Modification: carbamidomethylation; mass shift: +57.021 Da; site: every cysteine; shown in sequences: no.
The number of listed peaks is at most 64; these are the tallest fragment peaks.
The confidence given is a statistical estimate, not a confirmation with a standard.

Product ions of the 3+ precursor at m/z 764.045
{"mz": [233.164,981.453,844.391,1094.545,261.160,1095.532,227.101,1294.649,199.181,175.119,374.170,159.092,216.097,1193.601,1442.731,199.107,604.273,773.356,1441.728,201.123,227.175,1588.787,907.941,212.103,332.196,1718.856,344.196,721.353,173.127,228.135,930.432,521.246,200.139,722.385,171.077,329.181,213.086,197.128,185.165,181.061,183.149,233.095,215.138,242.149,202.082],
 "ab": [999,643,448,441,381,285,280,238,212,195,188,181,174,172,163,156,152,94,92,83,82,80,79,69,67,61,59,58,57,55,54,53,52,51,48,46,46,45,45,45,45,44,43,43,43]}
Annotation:
233.164 a2
981.453 y8
844.391 y7
1094.545 y9
261.160 b2
227.101 int. PE
1294.649 y11
175.119 y1
374.170 int. PEF
216.097 int. TN
1193.601 y10
199.107 int. PE-CO
773.356 y6
1441.728 y12
201.123 int. TV
1588.787 y13
907.941 y15^2+
212.103 int. NP
344.196 b3-H2O
721.353 y12^2+
173.127 int. TV-CO
329.181 int. ITN
197.128 int. IT-H2O
215.138 int. IT
ID: FITNPEFFTVLHANYSAYR (0.99)
Formula: C109H152N26O29
Calculated monoisotopic mass: 2289.1219 Da
Backbone bonds with an ion: 11 of 18
Protein's organism: Mus musculus
Neutral mass: 2289.113 Da
Stretches of unproven order: F1-I2, T3-N4, P5-E6, N14-Y18

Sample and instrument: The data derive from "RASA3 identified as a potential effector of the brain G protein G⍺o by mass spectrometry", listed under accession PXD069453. This one is from Mus musculus. The protease used was trypsin. Instrument = Q Exactive Plus.